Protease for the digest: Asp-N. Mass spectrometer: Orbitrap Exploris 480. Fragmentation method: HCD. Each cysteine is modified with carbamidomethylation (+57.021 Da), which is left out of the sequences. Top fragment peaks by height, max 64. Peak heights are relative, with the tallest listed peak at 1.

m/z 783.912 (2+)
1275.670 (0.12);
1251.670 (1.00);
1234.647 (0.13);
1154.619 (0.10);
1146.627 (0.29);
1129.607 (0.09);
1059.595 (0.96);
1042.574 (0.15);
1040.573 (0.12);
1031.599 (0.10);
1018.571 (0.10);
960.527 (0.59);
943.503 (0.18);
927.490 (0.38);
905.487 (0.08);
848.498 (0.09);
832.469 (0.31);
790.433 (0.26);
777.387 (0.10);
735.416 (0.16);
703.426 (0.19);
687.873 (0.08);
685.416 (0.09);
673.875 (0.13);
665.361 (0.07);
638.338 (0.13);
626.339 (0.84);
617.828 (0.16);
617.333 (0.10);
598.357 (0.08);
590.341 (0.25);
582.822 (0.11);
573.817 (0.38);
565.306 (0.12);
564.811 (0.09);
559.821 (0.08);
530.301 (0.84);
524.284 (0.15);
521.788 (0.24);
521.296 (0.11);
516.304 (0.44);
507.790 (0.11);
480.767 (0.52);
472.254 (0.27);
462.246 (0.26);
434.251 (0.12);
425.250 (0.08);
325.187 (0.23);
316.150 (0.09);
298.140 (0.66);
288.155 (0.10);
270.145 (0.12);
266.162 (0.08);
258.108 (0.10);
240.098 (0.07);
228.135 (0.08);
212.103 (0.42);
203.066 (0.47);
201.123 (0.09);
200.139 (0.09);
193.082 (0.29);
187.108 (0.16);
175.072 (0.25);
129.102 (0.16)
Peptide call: DSIPNLHKLEQVSS (confidence 80%); DSIPNLHKLQEVSS (confidence 15%)
The peaks leave doubt about the order of one residue pair.
Fragment ions, assuming the first:
a2+: 175.072
y2+: 193.082
b2+: 203.066
a3+: 288.155
b3-H2O+: 298.140
b3+: 316.150
int(IPN): 325.187
int(PNLH): 462.246
b10-H2O++: 565.306
int(PNLHK): 590.341
y11-H2O++: 617.333
y11-NH3++: 617.828
y11++: 626.339
b11++: 638.338
y12-H2O++: 673.875
b12++: 687.873
int(PNLHKL): 703.426
b7+: 777.387
y7+: 790.433
b8+: 905.487
y8+: 927.490
b9+: 1018.571
y9+: 1040.573
b10-H2O+: 1129.607
y10+: 1154.619
y11-NH3+: 1234.647
y11+: 1251.670
b11+: 1275.670